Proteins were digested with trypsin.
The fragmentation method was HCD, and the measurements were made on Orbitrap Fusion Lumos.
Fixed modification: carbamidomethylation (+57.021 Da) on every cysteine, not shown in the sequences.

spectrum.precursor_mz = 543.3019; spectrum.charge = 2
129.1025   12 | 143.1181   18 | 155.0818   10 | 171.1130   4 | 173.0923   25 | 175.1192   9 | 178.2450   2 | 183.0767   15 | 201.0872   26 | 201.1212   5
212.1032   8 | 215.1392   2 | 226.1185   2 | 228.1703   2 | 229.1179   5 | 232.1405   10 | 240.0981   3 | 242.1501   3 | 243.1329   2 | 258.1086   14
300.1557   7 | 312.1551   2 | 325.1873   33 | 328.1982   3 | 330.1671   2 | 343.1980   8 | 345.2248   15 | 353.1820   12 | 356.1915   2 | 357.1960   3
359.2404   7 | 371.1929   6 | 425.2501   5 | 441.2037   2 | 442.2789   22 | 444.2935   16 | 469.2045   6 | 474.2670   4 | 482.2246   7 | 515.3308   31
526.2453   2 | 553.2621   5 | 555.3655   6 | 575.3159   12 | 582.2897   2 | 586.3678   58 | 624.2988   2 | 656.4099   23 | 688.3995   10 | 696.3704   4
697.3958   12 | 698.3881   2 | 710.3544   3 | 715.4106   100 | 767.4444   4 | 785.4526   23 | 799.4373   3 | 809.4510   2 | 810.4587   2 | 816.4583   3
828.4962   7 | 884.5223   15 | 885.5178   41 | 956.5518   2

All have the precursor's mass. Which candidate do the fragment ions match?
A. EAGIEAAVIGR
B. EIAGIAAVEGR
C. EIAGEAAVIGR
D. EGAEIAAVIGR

A: EAGIEAAVIGR.

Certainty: 0.99
Marked peaks:
int. GI-28 143.1181
int. GI 171.1130
a2 173.0923
y1 175.1192
b2-18 183.0767
b2 201.0872
int. IE-28 215.1392
y2 232.1405
b3-18 240.0981
int. AGI 242.1501
int. IE 243.1329
b3 258.1086
int. GIE 300.1557
y3-17 328.1982
a4 343.1980
y3 345.2248
b4-18 353.1820
b4 371.1929
y4 444.2935
b5-18 482.2246
y5 515.3308
b6-18 553.2621
y6 586.3678
b7-18 624.2988
y7-18 697.3958
y7-17 698.3881
y7 715.4106
y8 828.4962
y9 885.5178
y10 956.5518
Probably co-isolated: VKPGAGGEIQLTDALR, charge 3, m/z 542.31; its peaks: b2 228.1703, y3 359.2404, y4 474.2670, y5 575.3159, y6 688.3995, b8 696.3704, b9 809.4510, y7 816.4583